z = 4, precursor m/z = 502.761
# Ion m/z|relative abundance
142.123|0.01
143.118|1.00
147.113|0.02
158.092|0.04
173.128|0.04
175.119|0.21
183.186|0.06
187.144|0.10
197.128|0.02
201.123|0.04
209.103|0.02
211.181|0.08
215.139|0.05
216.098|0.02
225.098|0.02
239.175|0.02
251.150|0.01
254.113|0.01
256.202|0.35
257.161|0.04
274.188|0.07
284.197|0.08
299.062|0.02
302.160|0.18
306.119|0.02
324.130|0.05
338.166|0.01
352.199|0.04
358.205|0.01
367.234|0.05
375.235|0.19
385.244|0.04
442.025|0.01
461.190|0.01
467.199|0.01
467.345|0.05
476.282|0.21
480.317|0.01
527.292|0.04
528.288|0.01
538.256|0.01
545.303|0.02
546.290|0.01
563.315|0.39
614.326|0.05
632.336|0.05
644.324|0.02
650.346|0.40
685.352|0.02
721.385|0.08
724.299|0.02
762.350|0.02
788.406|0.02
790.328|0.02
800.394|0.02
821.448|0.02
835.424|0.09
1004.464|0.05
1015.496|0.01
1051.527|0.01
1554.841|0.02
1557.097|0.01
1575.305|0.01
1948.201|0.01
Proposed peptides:
1. (cam)-ILTLHADHSQNASSTTVR, fair
Observed mass: 2007.015 Da
Explained peaks:
143.12  a1
158.09  y1-NH3
173.13  int(TV-CO)
175.12  y1
187.14  int(LT-CO)
197.13  int(LT-H2O)
201.12  int(TV)
209.10  int(HA)
215.14  int(LT)
216.10  int(SQ)
225.10  int(HS)
251.15  int(LH)
256.20  a2
257.16  y2-NH3
274.19  y2
284.20  b2
324.13  int(HAD)
352.20  int(TLH)
358.21  y3-NH3
367.23  b3-H2O
375.24  y3
385.24  b3
461.19  int(HADH)
467.20  int(HSQN)
476.28  y4
480.32  b4-H2O
545.30  y5-H2O
546.29  y5-NH3
563.32  y5
632.34  y6-H2O
644.32  b11++
650.35  y6
721.39  y7
821.45  b7
835.42  y8

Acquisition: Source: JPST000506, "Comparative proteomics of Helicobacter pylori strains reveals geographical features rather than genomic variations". Sample conditions: organism: Helicobacter pylori. The protein sample was treated with trypsin for digestion.